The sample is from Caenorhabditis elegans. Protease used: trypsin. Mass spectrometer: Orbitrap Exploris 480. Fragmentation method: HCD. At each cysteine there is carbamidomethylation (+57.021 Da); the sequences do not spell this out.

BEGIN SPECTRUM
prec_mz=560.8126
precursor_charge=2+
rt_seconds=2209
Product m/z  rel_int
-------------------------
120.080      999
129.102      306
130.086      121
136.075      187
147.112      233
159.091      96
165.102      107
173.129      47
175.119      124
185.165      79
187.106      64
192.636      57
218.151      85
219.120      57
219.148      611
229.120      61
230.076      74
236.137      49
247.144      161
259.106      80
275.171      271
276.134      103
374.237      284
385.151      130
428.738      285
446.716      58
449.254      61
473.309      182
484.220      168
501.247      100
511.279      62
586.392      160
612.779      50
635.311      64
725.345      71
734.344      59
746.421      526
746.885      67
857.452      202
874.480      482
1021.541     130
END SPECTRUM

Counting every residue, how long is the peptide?
Residues: 10.

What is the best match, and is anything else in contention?
VFQCLVVGAK, probability 0.99

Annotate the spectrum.
120.080	imm(F)
219.148	a2+
746.421	y7+
874.480	y8+
129.102	y1-H2O+
374.237	y4+
275.171	y3+
147.112	y1+
857.452	y8-NH3+
473.309	y5+
247.144	b2+
586.392	y6+
1021.541	y9+
130.086	y1-NH3+
276.134	FQ internal
501.247	QCLV internal
218.151	y2+
511.279	y9++

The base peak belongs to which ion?
The ion imm(F) accounts for m/z 120.080: the immonium ion of phenylalanine.

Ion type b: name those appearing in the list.
b2.